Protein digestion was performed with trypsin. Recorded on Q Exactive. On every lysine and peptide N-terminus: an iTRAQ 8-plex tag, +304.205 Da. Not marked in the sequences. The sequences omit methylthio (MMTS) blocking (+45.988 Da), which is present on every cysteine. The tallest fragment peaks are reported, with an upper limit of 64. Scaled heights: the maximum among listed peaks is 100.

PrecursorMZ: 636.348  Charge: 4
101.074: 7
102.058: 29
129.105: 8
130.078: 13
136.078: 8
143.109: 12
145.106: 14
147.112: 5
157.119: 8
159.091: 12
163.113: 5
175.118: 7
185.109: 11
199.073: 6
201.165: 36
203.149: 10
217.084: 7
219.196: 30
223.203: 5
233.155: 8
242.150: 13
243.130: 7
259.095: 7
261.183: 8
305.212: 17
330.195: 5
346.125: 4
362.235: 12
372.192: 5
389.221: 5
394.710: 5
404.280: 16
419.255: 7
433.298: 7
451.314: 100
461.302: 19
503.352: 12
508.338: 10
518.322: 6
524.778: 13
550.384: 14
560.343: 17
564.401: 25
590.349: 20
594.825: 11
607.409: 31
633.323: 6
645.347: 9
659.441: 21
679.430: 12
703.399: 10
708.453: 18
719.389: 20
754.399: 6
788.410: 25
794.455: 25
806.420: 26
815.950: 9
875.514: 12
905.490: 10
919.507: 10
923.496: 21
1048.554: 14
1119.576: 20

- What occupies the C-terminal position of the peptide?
  The residue is lysine (K).

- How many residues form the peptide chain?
  Length: 17 residues.

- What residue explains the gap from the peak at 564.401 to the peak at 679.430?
  It works out to 115.029, which fits aspartate (D) (residue mass 115.027).

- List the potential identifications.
  GVEESLEALQFLENDLK
Confidence: 90%
Next best: nothing close

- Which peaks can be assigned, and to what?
  451.31,y1
806.42,b5
564.40,y2
788.41,b5-18
1119.58,b8
590.35,b3
719.39,b4
461.30,b2
305.21,cleaved tag
1048.55,b7
362.24,b1
679.43,y3
919.51,b6
905.49,y5-17
703.40,y9-18^2+
389.22,int(LQF)
346.13,int(EES)